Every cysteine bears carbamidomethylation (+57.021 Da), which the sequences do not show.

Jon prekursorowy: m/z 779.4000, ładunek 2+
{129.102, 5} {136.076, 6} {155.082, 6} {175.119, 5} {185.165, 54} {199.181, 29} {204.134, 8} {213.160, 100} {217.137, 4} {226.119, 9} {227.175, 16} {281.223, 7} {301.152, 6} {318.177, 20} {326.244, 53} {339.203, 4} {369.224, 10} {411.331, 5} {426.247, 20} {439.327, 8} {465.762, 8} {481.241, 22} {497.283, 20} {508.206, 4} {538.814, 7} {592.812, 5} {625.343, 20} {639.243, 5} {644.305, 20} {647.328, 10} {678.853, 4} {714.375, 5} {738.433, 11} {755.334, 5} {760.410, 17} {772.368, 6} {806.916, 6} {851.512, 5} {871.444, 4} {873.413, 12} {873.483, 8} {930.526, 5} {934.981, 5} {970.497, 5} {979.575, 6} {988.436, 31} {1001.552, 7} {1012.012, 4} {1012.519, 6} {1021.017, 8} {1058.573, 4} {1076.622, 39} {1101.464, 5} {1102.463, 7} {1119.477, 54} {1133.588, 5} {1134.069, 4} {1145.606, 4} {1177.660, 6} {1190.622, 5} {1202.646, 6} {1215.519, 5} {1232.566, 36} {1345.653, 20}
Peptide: LVIIMDTQYYNGK (0.99)
Mods: none; Elemental formula: C71H112N16O21S; Theoretical neutral mass: 1556.7909 Da; Bond coverage: 10 of 12; Protein's organism: Homo sapiens; Neutral mass: 1556.785 Da
Ions assigned:
129.102: y1-18
136.076: Imm-Y
185.165: a2
199.181: II-28 internal
204.134: y2
213.160: b2
227.175: II internal
301.152: y3-17
318.177: y3
326.244: b3
411.331: a4
439.327: b4
481.241: y4
508.206: DTQY internal
644.305: y5
755.334: y6-17
772.368: y6
873.413: y7
988.436: y8
1101.464: y9-18
1119.477: y9
1232.566: y10
1345.653: y11

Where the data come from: organism=Homo sapiens. Fragmentation type: HCD.